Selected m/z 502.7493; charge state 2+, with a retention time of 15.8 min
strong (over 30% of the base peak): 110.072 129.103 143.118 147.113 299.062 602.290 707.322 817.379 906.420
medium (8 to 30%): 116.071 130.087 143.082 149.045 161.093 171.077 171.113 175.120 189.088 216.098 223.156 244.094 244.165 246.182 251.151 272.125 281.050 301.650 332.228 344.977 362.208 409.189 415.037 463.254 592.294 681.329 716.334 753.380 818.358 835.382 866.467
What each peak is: no assignments
Candidate peptides: no peptide assigned
Precursor neutral mass: 1003.484 Da

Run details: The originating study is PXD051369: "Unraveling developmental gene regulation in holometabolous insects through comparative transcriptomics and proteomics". The sample was obtained from Bombyx mori. The sample: material: whole animal; time: pupa, day 3 post-pupation; stage: pupa. The protein sample was treated with trypsin for digestion. Instrument used: Orbitrap Exploris 480. Fragmentation used: HCD.